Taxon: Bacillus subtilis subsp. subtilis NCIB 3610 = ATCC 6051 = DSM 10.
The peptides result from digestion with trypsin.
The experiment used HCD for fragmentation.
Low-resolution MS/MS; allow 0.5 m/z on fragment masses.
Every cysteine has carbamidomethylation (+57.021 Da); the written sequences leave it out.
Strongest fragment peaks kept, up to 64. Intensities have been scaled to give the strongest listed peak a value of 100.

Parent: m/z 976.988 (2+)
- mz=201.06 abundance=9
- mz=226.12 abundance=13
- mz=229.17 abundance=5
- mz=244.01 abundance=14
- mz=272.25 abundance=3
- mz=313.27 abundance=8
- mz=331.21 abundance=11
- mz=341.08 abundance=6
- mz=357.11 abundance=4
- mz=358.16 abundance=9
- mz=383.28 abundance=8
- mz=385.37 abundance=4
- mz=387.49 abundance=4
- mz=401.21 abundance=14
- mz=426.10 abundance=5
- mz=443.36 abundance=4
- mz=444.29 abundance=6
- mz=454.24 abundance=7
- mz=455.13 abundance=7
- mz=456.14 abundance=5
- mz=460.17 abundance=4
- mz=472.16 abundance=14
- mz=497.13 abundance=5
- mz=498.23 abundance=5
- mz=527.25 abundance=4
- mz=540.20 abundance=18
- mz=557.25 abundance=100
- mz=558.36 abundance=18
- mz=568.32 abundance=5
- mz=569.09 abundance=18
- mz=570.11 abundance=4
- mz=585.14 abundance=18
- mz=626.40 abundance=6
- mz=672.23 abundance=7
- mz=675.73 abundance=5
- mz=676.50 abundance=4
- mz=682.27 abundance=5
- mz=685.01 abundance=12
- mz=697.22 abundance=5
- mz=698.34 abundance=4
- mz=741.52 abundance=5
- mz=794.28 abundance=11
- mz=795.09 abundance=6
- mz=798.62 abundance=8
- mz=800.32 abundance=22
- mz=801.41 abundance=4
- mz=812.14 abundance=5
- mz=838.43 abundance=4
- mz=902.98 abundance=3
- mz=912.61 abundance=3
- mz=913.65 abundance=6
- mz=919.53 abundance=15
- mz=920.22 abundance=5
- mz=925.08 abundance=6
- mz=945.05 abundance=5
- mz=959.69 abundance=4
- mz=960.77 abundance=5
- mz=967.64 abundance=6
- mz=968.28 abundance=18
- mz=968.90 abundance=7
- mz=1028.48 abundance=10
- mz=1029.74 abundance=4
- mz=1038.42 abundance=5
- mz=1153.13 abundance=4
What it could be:
* DIENLPQDIDKDPERR (prob. 99%)
Modified residues: none; Theoretical neutral mass: 1951.9599 Da; Explained intensity: 56%; Bonds covered: 13 of 15; Organism: Bacillus subtilis; Measured neutral mass: 1951.961 Da; Residues the ladder does not order: Q7-D8
What each peak is:
331.21  y2 +RR
460.17  y3 +E
557.25  y4 +P
672.23  y5 +D
800.32  y6 +K
1028.48  y8 +ID
685.01  y11^2 +PQD
741.52  y12^2 +L
919.53  y15^2 +IEN
229.17  b2 +DI
358.16  b3 +E
472.16  b4 +N
585.14  b5 +L
682.27  b6 +P
1038.42  b9 +QDI
313.27  y2-H2O
540.20  y4-NH3
454.24  b4-H2O
455.13  b4-NH3
568.32  b5-NH3
201.06  a2
444.29  a4
558.36  y4 M+1
801.41  y6 M+1